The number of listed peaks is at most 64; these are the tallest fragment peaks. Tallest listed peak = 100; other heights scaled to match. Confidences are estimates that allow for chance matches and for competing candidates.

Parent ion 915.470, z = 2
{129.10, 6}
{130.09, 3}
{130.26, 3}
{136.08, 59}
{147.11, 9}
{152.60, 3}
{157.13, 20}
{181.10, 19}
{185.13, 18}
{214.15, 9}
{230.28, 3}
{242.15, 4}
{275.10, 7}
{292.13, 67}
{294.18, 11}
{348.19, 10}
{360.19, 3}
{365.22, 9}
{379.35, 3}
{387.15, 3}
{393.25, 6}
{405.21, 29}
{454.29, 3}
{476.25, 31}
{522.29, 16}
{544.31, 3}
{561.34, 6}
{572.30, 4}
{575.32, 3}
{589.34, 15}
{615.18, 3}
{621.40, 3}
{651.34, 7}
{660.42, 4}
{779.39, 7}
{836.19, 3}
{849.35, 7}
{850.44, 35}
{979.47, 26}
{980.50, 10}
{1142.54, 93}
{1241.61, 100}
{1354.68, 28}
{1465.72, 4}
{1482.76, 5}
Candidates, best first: {"AIYQIVYEAQEEVFK": "95%", "AIYQLVYEAQEEVFK": "5%"}
These differ only by I and L, which have the same mass.
PTMs: none
Molecular formula: C86H128N18O26
Theoretical neutral mass: 1828.9247 Da
Explained intensity: 89%
Measured neutral mass: 1828.925 Da
Residues the ladder does not order: A1-I2
Fragment ions (first sequence):
  129.10 y1-H2O
  130.09 y1-NH3
  136.08 imm Y
  147.11 y1
  157.13 a2
  185.13 b2
  214.15 int QI-CO
  242.15 int QI
  292.13 int YQ
  294.18 y2
  348.19 b3
  387.15 int QEE
  393.25 y3
  405.21 int IYQ
  476.25 b4
  522.29 y4
  561.34 a5
  572.30 b5-NH3
  589.34 b5
  651.34 y5
  779.39 y6
  850.44 y7
  979.47 y8
  980.50 b8
  1142.54 y9
  1241.61 y10
  1354.68 y11
  1465.72 y12-NH3
  1482.76 y12

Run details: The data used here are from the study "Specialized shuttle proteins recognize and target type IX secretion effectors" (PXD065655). The biological material was derived from Flavobacterium johnsoniae. Sample conditions: strain: CJ1827 (streptomycin-resistant derivative of ATCC 17061); material: cell lysate; medium: Casitone Yeast Extract (CYE); extract: anti-GFP co-immunoprecipitation after DSSO cross-linking. The digest was prepared with trypsin. Spectrometer: Q Exactive Plus. Fragment m/z values are singly charged equivalents where a charge could be assigned, and as recorded otherwise.